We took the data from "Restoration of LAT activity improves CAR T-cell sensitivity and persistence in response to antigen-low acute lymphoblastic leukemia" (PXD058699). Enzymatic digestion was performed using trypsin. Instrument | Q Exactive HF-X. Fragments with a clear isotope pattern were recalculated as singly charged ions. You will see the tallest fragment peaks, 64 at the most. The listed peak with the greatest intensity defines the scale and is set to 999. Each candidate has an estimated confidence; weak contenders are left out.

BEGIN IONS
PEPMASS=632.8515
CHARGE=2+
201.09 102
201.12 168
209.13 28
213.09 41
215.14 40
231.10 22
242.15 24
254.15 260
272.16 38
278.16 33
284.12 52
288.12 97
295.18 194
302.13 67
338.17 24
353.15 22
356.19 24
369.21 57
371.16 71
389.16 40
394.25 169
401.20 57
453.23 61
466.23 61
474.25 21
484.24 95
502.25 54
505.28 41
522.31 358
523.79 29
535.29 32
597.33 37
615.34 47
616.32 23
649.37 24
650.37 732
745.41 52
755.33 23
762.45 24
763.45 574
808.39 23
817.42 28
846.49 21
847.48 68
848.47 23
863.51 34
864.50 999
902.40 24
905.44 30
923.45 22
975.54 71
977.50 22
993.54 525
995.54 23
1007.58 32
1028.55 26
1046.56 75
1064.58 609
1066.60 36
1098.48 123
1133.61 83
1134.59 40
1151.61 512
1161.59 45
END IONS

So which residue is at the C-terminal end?
Arginine, i.e. R.

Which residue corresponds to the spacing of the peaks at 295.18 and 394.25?
The residue mass of valine (V) is 99.07, which matches the gap of 99.07.

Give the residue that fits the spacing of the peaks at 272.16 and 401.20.
The gap amounts to 129.04; the matching residue is glutamate (E) at residue mass 129.04.

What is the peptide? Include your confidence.
LSAETLQQVNR(+6.02)
Confidence: very strong

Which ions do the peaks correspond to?
201.09 internal AE, 201.12 b2, 213.09 internal ET-18, 215.14 internal TL, 231.10 internal ET, 242.15 internal LQ, 254.15 b3-18, 272.16 b3, 278.16 y2-17, 284.12 internal AET-18, 288.12 internal SAE, 295.18 y2, 302.13 internal AET, 394.25 y3, 401.20 b4, 474.25 a5, 484.24 b5-18, 502.25 b5, 505.28 y4-17, 522.31 y4, 523.79 y9-18^2+, 597.33 b6-18, 615.34 b6, 650.37 y5, 763.45 y6, 846.49 y7-18, 847.48 y7-17, 864.50 y7, 975.54 y8-18, 993.54 y8, 1046.56 y9-18, 1064.58 y9, 1133.61 y10-18, 1134.59 y10-17, 1151.61 y10